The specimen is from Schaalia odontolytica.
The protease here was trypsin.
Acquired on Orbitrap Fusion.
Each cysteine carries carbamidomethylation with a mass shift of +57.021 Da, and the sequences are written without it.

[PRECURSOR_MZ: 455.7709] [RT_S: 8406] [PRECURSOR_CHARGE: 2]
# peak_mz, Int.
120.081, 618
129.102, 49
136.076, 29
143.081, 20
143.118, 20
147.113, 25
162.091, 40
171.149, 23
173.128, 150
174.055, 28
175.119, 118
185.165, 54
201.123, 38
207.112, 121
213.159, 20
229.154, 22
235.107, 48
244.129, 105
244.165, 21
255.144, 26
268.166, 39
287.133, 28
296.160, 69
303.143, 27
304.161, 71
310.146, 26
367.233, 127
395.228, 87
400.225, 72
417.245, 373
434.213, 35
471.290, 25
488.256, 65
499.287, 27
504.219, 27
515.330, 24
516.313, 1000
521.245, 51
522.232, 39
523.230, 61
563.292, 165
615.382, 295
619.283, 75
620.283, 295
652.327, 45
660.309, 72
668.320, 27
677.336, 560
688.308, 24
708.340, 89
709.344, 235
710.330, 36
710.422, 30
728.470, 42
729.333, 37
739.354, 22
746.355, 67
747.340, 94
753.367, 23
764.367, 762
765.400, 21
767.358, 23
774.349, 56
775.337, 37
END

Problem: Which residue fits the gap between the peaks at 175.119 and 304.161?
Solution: The interval measures 129.042 and matches glutamate (E), residue mass 129.043.

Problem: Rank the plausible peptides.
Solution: (-17.03)-QALVVLER, probability 99%

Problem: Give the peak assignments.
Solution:
| m/z | ion |
|---|---|
| 175.119 | y1 |
| 268.166 | a3 |
| 287.133 | y2-NH3 |
| 296.160 | b3 |
| 304.161 | y2 |
| 367.233 | a4 |
| 395.228 | b4 |
| 417.245 | y3 |
| 499.287 | y4-NH3 |
| 516.313 | y4 |
| 615.382 | y5 |
| 728.470 | y6 |

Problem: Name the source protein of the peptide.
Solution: Large ribosomal subunit protein uL4 (rplD, A0A0V8RY58), residues 155 to 162.

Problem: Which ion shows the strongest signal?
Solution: Peak m/z 516.313 -> y4: the last 4 residues (VLER), charge 1+.

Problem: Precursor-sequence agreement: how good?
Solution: The calculated m/z is 455.7715, so the error is -1.2 ppm.

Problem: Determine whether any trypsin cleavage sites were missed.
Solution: No missed cleavages.